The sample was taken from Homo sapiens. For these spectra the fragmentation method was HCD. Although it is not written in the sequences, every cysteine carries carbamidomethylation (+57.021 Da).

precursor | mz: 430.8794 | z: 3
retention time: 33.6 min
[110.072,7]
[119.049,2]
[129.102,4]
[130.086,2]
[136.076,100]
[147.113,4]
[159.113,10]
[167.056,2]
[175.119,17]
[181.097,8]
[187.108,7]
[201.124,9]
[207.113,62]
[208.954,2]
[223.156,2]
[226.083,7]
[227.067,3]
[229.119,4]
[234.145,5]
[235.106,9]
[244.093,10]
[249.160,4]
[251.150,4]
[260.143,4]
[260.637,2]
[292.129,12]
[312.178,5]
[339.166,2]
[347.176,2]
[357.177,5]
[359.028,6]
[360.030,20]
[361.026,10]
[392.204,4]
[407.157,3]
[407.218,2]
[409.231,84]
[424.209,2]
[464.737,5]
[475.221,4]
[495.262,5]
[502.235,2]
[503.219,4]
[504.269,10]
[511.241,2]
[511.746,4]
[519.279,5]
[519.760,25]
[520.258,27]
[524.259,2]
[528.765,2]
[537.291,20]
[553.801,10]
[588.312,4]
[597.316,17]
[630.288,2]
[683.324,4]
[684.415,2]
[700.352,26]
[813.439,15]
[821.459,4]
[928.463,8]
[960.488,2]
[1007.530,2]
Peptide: AYQDLYQPHR
Chance of being right: 0.99
Modifications: none
Molecular formula: C58H83N17O17
Monoisotopic mass: 1289.6153 Da
Mass error: +0.8 ppm
Annotation: 110.072 [imm. H]; 136.076 [imm. Y]; 175.119 [y1]; 201.124 [int DL-CO]; 207.113 [a2]; 229.119 [int DL]; 235.106 [b2]; 244.093 [int QD]; 260.637 [y4-NH3++]; 292.129 [int YQ]; 312.178 [y2]; 357.177 [int QDL]; 392.204 [y3-NH3]; 407.157 [int YQD]; 407.218 [y6++]; 409.231 [y3]; 464.737 [y7++]; 519.279 [y4-H2O]; 519.760 [y8-H2O++]; 520.258 [y4-NH3]; 528.765 [y8++]; 537.291 [y4]; 683.324 [y5-NH3]; 700.352 [y5]; 813.439 [y6]; 928.463 [y7]